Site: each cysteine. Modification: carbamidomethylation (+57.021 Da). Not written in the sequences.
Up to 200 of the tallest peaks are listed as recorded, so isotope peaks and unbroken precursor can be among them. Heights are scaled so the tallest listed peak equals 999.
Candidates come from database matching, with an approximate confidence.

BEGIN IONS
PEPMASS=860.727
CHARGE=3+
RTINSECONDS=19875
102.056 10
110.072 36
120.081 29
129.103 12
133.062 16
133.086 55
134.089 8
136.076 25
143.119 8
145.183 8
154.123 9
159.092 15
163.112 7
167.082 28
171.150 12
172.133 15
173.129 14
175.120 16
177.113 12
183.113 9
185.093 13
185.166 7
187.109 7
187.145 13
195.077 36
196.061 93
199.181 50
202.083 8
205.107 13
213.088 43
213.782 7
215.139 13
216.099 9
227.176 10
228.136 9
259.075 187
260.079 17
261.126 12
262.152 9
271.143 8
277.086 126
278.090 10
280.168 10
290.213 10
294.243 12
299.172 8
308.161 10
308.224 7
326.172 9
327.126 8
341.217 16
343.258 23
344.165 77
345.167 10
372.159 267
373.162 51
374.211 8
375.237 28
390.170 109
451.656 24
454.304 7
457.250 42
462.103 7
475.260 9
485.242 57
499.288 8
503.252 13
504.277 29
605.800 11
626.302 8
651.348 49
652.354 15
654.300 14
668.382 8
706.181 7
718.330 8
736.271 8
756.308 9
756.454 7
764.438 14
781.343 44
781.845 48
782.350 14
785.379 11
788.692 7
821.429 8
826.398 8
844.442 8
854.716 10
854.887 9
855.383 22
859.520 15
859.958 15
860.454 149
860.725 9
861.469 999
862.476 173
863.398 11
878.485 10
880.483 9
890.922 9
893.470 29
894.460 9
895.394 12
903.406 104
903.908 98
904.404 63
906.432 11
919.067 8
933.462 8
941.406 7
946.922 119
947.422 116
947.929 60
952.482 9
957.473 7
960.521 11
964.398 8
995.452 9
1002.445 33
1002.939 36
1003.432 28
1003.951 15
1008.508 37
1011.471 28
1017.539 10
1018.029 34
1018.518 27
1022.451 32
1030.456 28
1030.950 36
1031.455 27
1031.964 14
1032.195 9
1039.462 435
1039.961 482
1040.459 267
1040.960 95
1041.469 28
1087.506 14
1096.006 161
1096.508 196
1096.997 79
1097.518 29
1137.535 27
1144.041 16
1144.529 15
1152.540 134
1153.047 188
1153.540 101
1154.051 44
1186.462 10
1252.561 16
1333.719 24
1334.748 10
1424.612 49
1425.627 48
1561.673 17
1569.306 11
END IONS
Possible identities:
1. EM(ox)LIGQSPFHGDDEDELFESIR - 99%
Mods: oxidation on M2; Calculated monoisotopic mass: 2579.1486 Da; Matched intensity: 62%; Bonds covered: 17 of 21
Assigned peaks: 175.120 = y_1 +R | 375.237 = y_3 +SI | 504.277 = y_4 +E | 651.348 = y_5 +F | 326.172 = y_5++ | 764.438 = y_6 +L | 893.470 = y_7 +E | 1008.508 = y_8 +D | 1137.535 = y_9 +E | 1252.561 = y_10 +D | 1424.612 = y_12 +GD | 1561.673 = y_13 +H | 781.343 = y_13++ | 854.887 = y_14++ +F | 903.406 = y_15++ +P | 946.922 = y_16++ +S | 1039.462 = y_18++ +GQ | 1096.006 = y_19++ +I | 1152.540 = y_20++ +L | 277.086 = b_2 +EM(ox) | 390.170 = b_3 +L | 503.252 = b_4 +I | 374.211 = y_6-NH3++ | 1030.456 = y_18-H2O++ | 1087.506 = y_19-NH3++ | 1144.041 = y_20-NH3++ | 213.088 = b_2-CH4SO | 259.075 = b_2-H2O | 372.159 = b_3-H2O | 485.242 = b_4-H2O | 855.383 = b_8-NH3 | 1002.445 = b_9-NH3 | 102.056 = a_1 | 475.260 = a_4 | 854.716 = prec-H2O+++ | 860.725 = prec+++ | 167.082 = int SP-H2O | 185.093 = int SP | 199.181 = int LI-CO | 216.099 = int QS | 227.176 = int LI | 261.126 = int M(ox)L | 299.172 = int IGQ | 110.072 = imm. H | 120.081 = imm. F | 260.079 = b_2-H2O M+1 | 278.090 = b_2 M+1 | 373.162 = b_3-H2O M+1 | 652.354 = y_5 M+1 | 781.845 = y_13++ M+1 | 782.350 = y_13++ M+2 | 903.908 = y_15++ M+1 | 904.404 = y_15++ M+2 | 947.422 = y_16++ M+1 | 947.929 = y_16++ M+2 | 1030.950 = y_18-H2O++ M+1 | 1031.455 = y_18-H2O++ M+2 | 1031.964 = y_18-H2O++ M+3 | 1039.961 = y_18++ M+1 | 1040.459 = y_18++ M+2 | 1040.960 = y_18++ M+3 | 1096.508 = y_19++ M+1 | 1153.047 = y_20++ M+1 | 1153.540 = y_20++ M+2 | 1154.051 = y_20++ M+3 | 1425.627 = y_12 M+1

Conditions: Sample source (organism): Homo sapiens. Sample details: extract: multidrug inhibitor bead kinase enrichment; method: 2 m monolithic silica-C18 column, Q Exactive. The technique used to fragment the peptides was HCD.